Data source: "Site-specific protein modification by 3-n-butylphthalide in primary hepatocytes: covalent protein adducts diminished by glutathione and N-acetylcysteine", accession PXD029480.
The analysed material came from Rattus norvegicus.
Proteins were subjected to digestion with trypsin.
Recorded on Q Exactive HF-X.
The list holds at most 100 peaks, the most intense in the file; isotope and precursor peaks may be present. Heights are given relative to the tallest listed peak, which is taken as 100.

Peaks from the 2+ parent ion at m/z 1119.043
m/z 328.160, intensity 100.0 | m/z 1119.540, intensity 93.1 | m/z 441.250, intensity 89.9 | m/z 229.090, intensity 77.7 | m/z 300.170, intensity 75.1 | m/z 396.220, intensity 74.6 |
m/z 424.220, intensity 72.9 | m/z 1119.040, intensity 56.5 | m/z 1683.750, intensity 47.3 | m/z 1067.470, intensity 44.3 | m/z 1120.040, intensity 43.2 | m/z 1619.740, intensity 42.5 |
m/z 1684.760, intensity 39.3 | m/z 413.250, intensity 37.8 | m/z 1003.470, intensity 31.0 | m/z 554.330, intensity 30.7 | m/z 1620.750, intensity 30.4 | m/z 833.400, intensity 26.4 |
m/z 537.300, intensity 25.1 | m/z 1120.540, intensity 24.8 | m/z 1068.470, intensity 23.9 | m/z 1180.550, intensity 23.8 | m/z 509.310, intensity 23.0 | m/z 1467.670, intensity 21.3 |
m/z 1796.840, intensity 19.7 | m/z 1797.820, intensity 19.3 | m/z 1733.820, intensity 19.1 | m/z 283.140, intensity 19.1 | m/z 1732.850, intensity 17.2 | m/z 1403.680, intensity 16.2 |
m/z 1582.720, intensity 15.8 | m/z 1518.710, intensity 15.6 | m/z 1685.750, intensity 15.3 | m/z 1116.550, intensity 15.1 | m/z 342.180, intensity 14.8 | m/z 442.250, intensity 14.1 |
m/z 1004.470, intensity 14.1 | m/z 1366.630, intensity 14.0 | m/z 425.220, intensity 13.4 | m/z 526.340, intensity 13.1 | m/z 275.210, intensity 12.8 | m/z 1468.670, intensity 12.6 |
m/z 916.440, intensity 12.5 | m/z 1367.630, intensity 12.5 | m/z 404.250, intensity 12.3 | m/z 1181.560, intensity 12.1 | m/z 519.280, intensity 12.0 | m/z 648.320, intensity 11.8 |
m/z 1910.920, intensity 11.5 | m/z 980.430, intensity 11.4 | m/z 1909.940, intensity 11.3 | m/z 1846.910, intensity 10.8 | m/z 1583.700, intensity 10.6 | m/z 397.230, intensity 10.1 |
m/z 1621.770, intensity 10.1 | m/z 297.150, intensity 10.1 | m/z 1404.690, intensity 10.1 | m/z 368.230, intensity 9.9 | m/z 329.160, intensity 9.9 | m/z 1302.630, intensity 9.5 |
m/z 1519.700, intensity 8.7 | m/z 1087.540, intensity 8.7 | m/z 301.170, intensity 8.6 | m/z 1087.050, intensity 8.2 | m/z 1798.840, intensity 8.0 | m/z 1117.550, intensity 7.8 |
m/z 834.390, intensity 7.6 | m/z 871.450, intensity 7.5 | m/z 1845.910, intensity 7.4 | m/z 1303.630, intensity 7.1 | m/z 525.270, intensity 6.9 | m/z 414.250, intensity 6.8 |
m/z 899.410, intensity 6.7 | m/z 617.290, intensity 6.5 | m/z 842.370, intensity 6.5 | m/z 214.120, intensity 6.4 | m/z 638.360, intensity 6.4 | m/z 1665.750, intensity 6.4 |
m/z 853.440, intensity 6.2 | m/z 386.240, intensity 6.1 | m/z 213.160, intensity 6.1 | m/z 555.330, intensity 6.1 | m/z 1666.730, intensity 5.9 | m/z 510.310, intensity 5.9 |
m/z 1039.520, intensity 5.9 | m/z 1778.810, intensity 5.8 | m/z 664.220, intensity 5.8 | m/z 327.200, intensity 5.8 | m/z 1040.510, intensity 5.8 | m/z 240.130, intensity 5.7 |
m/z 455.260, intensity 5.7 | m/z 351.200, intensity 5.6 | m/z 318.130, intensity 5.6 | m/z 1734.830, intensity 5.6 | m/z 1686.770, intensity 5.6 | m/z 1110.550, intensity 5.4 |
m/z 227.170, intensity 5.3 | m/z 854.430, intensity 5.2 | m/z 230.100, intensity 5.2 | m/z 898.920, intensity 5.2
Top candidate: GGNVLITDTWISM(+15.99)GQEDEKK
Assignment confidence: 99%
PTMs: oxidation on M13
Monoisotopic mass: 2236.0682 Da
Share of listed intensity explained: 76%
Bond coverage: 15 of 19
Protein's organism: Rattus norvegicus
Observed mass: 2236.071 Da
Annotation: b4 = 328.16; precursor++ isotope = 1119.54; b5 = 441.25; b3 = 229.09; internal-WI = 300.17; b5-NH3 = 424.22; precursor++ = 1119.04; y14 = 1683.75; y9 = 1067.47; precursor++ 2nd isotope = 1120.04; y14 isotope = 1684.76; a5 = 413.25; y9-CH4SO = 1003.47; b6 = 554.33; y7 = 833.40; b6-NH3 = 537.30; precursor++ 3rd isotope = 1120.54; y9 isotope = 1068.47; y10 = 1180.55; y12 = 1467.67; y15 = 1796.84; y12-CH4SO = 1403.68; y13 = 1582.72; y13-CH4SO = 1518.71; y14 2nd isotope = 1685.75; y10-CH4SO = 1116.55; b5 isotope = 442.25; y9-CH4SO isotope = 1004.47; y11 = 1366.63; b5-NH3 isotope = 425.22; y2 = 275.21; y12 isotope = 1468.67; y8-CH4SO = 916.44; y11 isotope = 1367.63; y3 = 404.25; y10 isotope = 1181.56; y4 = 519.28; y5 = 648.32; y8 = 980.43; y16 = 1909.94; y16-CH4SO isotope = 1846.91; y12-CH4SO isotope = 1404.69; b4 isotope = 329.16; y11-CH4SO = 1302.63; internal-WI isotope = 301.17; y10-CH4SO isotope = 1117.55; b9 = 871.45; y16-CH4SO = 1845.91; y11-CH4SO isotope = 1303.63; a5 isotope = 414.25; y14++ = 842.37; internal-NV = 214.12; b7-NH3 = 638.36; y14-H2O = 1665.75; b9-H2O = 853.44; y3-H2O = 386.24; internal-VL = 213.16; b6 isotope = 555.33; y14-NH3 = 1666.73; b10-H2O = 1039.52; y15-H2O = 1778.81; internal-NVL = 327.20; b10-NH3 = 1040.51; internal-TDT = 318.13; b9-NH3 = 854.43; y15++ = 898.92